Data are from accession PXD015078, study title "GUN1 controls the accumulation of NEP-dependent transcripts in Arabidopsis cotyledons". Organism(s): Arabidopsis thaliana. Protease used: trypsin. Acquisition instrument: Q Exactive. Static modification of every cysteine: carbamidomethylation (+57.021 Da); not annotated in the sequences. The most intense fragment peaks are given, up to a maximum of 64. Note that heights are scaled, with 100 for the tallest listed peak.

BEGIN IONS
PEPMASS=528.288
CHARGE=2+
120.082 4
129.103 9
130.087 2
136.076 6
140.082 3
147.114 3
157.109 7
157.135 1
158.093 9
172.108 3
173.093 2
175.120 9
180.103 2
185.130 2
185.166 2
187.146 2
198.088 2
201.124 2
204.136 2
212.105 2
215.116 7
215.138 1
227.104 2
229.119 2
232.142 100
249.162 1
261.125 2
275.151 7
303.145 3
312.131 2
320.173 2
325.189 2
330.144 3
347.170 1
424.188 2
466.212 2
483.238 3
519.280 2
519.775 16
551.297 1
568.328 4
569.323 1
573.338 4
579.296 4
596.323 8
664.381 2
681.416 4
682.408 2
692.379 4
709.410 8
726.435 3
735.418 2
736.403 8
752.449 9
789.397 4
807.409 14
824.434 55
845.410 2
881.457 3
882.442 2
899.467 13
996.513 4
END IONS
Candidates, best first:
  RYYLLDGR (confidence 0.99)
Modified residues: none
Formula: C48H74N14O13
Monoisotopic mass: 1054.5560 Da
Matched intensity: 77%
Bonds covered: 7 of 7
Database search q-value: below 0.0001
Measured neutral mass: 1054.561 Da
Annotation: {"232.14": "y2", "824.43": "b6", "519.78": "precursor-NH3(2+)", "807.41": "b6-NH3", "899.47": "y7", "175.12": "y1", "158.09": "y1-NH3", "596.32": "b4", "736.40": "y6", "709.41": "b5", "215.12": "y2-NH3", "157.11": "y1-H2O", "136.08": "Imm-Y", "579.30": "b4-NH3", "681.42": "a5", "568.33": "a4", "692.38": "b5-NH3", "573.34": "y5", "303.15": "b2-NH3", "483.24": "b3", "881.46": "b7", "330.14": "y3-NH3", "466.21": "b3-NH3", "519.28": "precursor-H2O(2+)", "320.17": "b2", "201.12": "int LD-CO", "882.44": "y7-NH3", "229.12": "int LD", "347.17": "y3"}